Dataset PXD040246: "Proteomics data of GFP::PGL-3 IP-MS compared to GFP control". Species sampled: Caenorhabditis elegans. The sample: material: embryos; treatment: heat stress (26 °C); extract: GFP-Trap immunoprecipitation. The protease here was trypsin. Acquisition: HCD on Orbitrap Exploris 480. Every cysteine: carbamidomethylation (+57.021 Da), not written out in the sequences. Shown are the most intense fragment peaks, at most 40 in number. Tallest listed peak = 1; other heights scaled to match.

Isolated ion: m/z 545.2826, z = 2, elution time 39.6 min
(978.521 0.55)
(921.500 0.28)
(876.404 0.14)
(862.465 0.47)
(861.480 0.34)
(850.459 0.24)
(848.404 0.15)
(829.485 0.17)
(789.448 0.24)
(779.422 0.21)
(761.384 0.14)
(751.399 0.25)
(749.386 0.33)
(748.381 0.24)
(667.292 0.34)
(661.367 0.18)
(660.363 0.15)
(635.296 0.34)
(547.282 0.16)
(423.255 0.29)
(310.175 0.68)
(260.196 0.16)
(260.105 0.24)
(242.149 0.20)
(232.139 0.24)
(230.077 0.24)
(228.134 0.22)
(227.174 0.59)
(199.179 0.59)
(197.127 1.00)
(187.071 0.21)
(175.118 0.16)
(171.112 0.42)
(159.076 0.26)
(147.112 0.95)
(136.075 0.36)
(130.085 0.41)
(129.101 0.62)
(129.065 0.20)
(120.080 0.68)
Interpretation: (pyro)-QINDNVLYK (firm, 99%)
Modifications: cyclisation to pyroglutamate on the N-terminus; Chemical formula: C49H76N12O16; Calculated monoisotopic mass: 1088.5502 Da; Precursor error: +0.4 ppm; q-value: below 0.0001; Source protein: 26S proteasome non-ATPase regulatory subunit 3 (rpn-3, Q04908); Residues: 67-75; Protein's organism: Caenorhabditis elegans; Residues the ladder does not order: I2-N3, D4-V6
Explained peaks:
129.101  y1-H2O
130.085  y1-NH3
136.075  Y immonium
147.112  y1
197.127  a2
310.175  y2
423.255  y3
667.292  b6
751.399  y6
848.404  y7-NH3
978.521  y8